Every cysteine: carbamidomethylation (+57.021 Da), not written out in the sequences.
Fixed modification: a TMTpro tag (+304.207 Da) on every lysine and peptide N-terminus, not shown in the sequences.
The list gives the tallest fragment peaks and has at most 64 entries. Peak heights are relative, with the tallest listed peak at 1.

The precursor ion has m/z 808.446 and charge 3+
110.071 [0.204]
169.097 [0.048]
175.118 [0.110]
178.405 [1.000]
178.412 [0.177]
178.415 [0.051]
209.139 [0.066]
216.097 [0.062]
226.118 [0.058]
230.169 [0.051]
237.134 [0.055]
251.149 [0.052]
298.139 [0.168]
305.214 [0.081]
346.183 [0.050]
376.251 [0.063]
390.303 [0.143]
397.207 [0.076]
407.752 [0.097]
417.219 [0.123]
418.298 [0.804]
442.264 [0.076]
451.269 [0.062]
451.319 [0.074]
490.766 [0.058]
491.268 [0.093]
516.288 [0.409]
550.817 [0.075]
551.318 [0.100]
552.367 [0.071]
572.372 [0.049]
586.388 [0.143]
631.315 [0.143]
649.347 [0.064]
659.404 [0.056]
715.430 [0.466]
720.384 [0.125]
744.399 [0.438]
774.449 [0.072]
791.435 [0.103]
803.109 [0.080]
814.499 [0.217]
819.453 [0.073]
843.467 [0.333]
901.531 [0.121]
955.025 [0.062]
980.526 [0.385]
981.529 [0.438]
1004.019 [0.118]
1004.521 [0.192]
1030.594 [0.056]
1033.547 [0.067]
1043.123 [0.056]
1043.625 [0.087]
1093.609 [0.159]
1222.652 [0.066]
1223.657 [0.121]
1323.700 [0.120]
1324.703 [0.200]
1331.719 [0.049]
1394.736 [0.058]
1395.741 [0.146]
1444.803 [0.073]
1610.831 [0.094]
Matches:
#1 IPAEVSQATELHVLDVAGNR: very high
Chemical formula: C99[13C]7H176N28[15N]2O34 | Observed mass: 2422.316 Da | Order not shown by the fragments: P2-A3, G18-N19
Identified fragments: 418.298 is b1 | 715.430 is b4 | 744.399 is y7 | 981.529 is y9 isotope | 516.288 is y5 | 980.526 is y9 | 843.467 is y8 | 814.499 is b5 | 110.071 is H immonium | 298.139 is internal PAE | 1093.609 is y10 | 586.388 is b3 | 390.303 is a1 | 631.315 is y6 | 417.219 is y4 | 901.531 is b6 | 1323.700 is y12 | 175.118 is y1 | 305.214 is whole tag | 397.207 is internal PAEV | 209.139 is internal HV-CO | 1222.652 is y11 | 216.097 is internal SQ | 490.766 is y9²⁺ | 1394.736 is y13 | 237.134 is internal HV | 251.149 is internal LH | 346.183 is y3 | 169.097 is internal PA

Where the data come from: Material from Homo sapiens was analysed. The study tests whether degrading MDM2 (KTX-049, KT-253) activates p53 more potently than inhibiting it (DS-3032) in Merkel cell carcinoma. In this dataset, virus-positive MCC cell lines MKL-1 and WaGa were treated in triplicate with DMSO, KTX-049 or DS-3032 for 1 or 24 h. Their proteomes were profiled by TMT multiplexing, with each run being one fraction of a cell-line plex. Protein cleavage by trypsin. The mass spectrometer used was Orbitrap Fusion Lumos, with HCD as the fragmentation method.